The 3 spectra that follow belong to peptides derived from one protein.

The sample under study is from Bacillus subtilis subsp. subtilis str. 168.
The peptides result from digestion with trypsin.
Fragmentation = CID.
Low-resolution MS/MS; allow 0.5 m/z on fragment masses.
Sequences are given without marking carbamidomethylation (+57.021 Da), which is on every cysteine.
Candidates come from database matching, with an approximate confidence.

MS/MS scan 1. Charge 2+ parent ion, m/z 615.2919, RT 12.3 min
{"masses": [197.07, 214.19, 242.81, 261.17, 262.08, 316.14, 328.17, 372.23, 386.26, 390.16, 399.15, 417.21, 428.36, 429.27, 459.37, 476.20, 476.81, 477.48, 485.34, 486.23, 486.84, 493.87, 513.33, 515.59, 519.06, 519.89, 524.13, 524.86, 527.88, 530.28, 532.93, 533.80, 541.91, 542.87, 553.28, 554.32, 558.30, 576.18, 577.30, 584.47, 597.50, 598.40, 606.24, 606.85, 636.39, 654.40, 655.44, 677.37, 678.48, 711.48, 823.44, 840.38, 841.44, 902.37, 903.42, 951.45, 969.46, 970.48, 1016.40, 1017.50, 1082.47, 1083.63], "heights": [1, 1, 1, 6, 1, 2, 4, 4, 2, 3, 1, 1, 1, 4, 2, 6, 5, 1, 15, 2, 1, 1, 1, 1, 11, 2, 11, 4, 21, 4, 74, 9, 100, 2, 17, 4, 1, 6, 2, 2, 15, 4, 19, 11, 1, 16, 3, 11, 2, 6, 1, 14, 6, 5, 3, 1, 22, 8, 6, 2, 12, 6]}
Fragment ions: 261.17 -> y(2), 328.17 -> b(3), 372.23 -> y(3)-H2O, 390.16 -> y(3), 485.34 -> b(9)++, 519.06 -> y(4), 519.89 -> y(4) M+1, 532.93 -> b(10)-H2O++, 541.91 -> b(10)++, 553.28 -> b(5), 554.32 -> b(5) M+1, 576.18 -> y(5), 577.30 -> y(5) M+1, 606.24 -> precursor-H2O++, 654.40 -> b(6), 655.44 -> b(6) M+1, 677.37 -> y(6), 678.48 -> y(6) M+1, 711.48 -> b(7), 840.38 -> b(8), 841.44 -> b(8) M+1, 902.37 -> y(8), 903.42 -> y(8) M+1, 969.46 -> b(9), 970.48 -> b(9) M+1, 1016.40 -> y(9), 1017.50 -> y(9) M+1, 1082.47 -> b(10), 1083.63 -> b(10) M+1
Peptide: GRNPQTGEEIE (confidence 99%)

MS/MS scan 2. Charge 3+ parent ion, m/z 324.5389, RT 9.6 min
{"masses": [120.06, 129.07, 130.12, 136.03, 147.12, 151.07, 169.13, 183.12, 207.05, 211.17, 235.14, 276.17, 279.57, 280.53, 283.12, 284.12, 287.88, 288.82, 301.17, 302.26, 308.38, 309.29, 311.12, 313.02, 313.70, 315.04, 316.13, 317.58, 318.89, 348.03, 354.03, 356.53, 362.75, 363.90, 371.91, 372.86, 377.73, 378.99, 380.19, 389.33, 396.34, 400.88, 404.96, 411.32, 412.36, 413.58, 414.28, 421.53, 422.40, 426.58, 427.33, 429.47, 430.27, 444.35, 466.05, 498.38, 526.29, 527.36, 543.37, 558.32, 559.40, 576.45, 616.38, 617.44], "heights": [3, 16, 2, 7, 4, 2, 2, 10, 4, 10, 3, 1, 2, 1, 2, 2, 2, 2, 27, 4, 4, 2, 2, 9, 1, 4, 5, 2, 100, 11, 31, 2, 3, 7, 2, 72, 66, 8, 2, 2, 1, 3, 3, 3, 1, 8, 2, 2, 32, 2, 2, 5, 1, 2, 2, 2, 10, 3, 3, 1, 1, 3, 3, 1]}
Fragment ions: 120.06 -> imm. F, 129.07 -> y(1)-H2O, 147.12 -> y(1), 211.17 -> b(2)-NH3, 288.82 -> y(5)++, 301.17 -> y(3), 318.89 -> precursor-H2O+++, 372.86 -> y(7)++, 422.40 -> y(8)++, 526.29 -> b(5)-NH3, 527.36 -> b(5)-NH3 M+1, 543.37 -> b(5), 576.45 -> y(5)
Peptide: KVPAFKPGK (confidence 99%)

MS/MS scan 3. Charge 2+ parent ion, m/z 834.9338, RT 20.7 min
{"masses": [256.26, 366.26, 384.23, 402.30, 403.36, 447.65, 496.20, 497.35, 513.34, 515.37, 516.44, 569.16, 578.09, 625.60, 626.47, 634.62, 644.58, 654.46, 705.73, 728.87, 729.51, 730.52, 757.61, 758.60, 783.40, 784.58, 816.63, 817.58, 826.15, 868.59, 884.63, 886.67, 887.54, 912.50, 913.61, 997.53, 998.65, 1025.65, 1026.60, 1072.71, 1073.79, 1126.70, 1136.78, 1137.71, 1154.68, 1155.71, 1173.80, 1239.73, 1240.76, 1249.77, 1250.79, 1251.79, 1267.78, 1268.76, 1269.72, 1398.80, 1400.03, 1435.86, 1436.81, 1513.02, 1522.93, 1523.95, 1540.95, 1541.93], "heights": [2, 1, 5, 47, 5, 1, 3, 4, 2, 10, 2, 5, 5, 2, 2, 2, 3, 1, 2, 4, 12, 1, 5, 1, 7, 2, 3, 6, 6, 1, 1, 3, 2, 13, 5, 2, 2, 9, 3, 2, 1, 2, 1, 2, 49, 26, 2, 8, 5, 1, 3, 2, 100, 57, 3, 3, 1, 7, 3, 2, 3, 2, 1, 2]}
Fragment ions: 384.23 -> y(4)-H2O, 402.30 -> y(4), 403.36 -> y(4) M+1, 497.35 -> y(5)-H2O, 515.37 -> y(5), 516.44 -> y(5) M+1, 644.58 -> y(6), 654.46 -> b(6), 757.61 -> y(7), 758.60 -> y(7) M+1, 783.40 -> b(7), 784.58 -> b(7) M+1, 826.15 -> precursor-H2O++, 868.59 -> y(8)-H2O, 886.67 -> y(8), 887.54 -> y(8) M+1, 912.50 -> b(8), 913.61 -> b(8) M+1, 1025.65 -> b(9), 1026.60 -> b(9) M+1, 1126.70 -> a(10), 1137.71 -> b(10)-NH3, 1154.68 -> b(10), 1239.73 -> a(11), 1250.79 -> b(11)-NH3, 1251.79 -> b(11)-NH3 M+1, 1267.78 -> b(11), 1268.76 -> b(11) M+1, 1398.80 -> y(13), 1435.86 -> b(13), 1436.81 -> b(13) M+1, 1522.93 -> b(14), 1523.95 -> b(14) M+1
Peptide: RNPQTGEEIEIPASK (confidence 99%)

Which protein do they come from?
DNA-binding protein HU 1 (hbs, P08821).

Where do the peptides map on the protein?
GRNPQTGEEIE (60-70), RNPQTGEEIEIPASK (61-75), KVPAFKPGK (75-83).

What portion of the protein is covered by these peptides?
24 of 92 amino acid residues (26%).